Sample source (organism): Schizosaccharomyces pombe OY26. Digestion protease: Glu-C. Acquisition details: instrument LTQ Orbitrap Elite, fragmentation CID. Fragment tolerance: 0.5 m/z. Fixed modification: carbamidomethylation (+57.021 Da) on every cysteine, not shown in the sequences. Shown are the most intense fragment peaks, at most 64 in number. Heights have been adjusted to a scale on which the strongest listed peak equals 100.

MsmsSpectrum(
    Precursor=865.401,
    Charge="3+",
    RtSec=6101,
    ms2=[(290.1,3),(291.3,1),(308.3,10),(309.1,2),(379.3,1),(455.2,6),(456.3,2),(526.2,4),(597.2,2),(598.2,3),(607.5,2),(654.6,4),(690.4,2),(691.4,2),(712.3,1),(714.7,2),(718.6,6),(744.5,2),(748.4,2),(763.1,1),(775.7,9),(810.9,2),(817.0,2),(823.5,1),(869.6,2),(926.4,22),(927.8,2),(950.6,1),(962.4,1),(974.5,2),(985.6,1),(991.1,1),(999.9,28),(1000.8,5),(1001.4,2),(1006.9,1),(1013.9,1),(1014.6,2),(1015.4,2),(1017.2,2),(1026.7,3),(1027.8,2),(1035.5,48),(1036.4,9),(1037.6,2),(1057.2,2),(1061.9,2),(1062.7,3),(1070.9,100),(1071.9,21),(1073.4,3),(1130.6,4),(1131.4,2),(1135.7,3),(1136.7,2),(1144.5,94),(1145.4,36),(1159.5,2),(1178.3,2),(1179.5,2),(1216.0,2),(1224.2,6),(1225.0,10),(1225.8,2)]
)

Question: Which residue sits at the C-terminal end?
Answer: E, glutamate.

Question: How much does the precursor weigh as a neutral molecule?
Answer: By the relation M = (m/z − 1.00728) × 3, M is 2593.181 Da.

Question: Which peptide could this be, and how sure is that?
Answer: IQIHDGPYNRIQNWDFAAFCE
Confidence: confident

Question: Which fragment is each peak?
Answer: 290.1 [y2-H2O], 308.3 [y2], 455.2 [y3], 456.3 [y3 isotope], 526.2 [y4], 598.2 [b10++], 654.6 [b11++], 718.6 [b12++], 775.7 [b13++], 926.4 [b15++], 999.9 [b16++], 1035.5 [b17++], 1070.9 [b18++], 1144.5 [b19++], 1224.2 [b20++]

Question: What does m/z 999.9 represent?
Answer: Ion b16++ is the peak at m/z 999.9: the first 16 residues (IQIHDGPYNRIQNWDF), charge 2+.